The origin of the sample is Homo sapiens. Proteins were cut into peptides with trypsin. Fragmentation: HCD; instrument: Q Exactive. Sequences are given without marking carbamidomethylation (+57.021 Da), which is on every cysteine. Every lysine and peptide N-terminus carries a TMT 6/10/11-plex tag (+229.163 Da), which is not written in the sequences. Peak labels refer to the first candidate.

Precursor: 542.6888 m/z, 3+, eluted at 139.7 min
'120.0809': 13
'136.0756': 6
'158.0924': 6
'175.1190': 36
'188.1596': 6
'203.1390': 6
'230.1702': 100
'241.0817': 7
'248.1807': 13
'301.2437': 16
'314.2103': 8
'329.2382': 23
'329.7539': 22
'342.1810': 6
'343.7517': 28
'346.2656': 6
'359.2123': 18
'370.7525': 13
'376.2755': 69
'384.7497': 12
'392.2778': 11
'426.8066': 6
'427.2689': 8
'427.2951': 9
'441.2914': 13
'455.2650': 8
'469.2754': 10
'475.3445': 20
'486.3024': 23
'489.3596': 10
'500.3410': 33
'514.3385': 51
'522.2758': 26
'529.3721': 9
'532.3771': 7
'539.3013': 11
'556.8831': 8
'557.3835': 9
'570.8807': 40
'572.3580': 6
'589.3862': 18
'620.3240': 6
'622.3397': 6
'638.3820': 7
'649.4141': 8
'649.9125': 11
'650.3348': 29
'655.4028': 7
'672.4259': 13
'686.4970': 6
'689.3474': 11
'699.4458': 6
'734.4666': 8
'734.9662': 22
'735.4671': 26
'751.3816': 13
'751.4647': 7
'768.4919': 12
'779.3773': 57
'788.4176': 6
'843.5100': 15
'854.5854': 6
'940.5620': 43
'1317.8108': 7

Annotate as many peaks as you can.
{"y1+ +R": 175.1190, "y4+ +PTI": 486.3024, "y7+ +PFI": 843.5100, "y8+ +P": 940.5620, "y9++ +K": 649.4141, "b1+ +V": 329.2382, "b2+ +K": 686.4970, "b2++": 343.7517, "b3++ +P": 392.2778, "b5++ +PF": 514.3385, "b6++ +I": 570.8807, "y1-NH3+": 158.0924, "y4-NH3+": 469.2754, "a1+": 301.2437, "PPF internal": 342.1810, "PPFI internal": 455.2650, "immonium F": 120.0809, "intact tag": 230.1702, "y9++ isotope": 649.9125}

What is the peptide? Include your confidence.
VKPPFIPTIR, 99%